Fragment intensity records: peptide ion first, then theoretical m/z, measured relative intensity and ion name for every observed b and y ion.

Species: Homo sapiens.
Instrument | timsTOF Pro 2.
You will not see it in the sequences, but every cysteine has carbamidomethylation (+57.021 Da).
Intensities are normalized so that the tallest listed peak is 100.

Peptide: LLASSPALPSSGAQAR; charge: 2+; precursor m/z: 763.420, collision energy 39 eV
298.213(69) (b3); 385.245(71) (b4); 569.329(76) (b6); 640.366(96) (b7); 676.337(47) (y7);
753.451(84) (b8); 773.390(100) (y8); 886.474(80) (y9); 957.511(78) (y10); 1054.564(33) (y11);
1141.596(66) (y12); 1228.628(67) (y13); 1299.665(76) (y14)

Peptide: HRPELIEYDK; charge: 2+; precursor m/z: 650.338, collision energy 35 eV
262.140(33) (y2); 294.167(17) (b2); 391.220(6) (b3); 425.203(45) (y3); 520.263(43) (b4);
554.246(46) (y4); 633.347(65) (b5); 667.330(22) (y5); 746.431(42) (b6); 780.414(16) (y6);
875.473(100) (b7); 909.456(3) (y7); 1006.509(21) (y8); 1038.537(14) (b8); 1153.564(27) (b9);
1162.610(3) (y9)

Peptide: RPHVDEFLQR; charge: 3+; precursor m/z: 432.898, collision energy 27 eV
254.161(61) (b2); 303.161(64) (b5 2+); 303.178(37) (y2); 391.220(90) (b3); 416.262(100) (y3);
490.288(31) (b4); 563.330(45) (y4); 605.315(54) (b5); 692.373(50) (y5); 734.358(68) (b6);
807.400(65) (y6); 881.426(18) (b7); 906.468(24) (y7)

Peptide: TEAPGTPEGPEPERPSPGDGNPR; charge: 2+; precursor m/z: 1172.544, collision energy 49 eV
443.236(89) (y4); 840.373(93) (b9); 896.422(48) (y9); 1052.523(26) (y10); 1163.521(100) (b12)

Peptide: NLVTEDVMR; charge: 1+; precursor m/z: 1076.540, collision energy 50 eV
405.228(73) (y3); 520.255(82) (y4); 649.297(81) (y5); 672.320(100) (b6); 750.345(74) (y6)

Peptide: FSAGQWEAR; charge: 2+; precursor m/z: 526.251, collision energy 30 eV
306.145(33) (b3); 363.166(25) (b4); 375.199(43) (y3); 491.225(26) (b5); 561.278(30) (y4);
677.304(20) (b6); 689.337(20) (y5); 746.358(81) (y6); 817.395(100) (y7); 877.384(16) (b8);
904.427(67) (y8)

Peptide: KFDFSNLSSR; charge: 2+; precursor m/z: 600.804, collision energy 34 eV
262.151(57) (y2); 462.267(46) (y4); 538.266(57) (b4); 576.310(75) (y5); 663.342(79) (y6);
810.410(100) (y7); 925.437(92) (y8); 1072.506(48) (y9)

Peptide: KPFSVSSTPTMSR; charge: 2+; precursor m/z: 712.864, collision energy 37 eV
646.356(53) (b6); 733.388(100) (b7); 779.372(87) (y7); 866.404(98) (y8); 1052.504(47) (y10);
1199.573(73) (y11)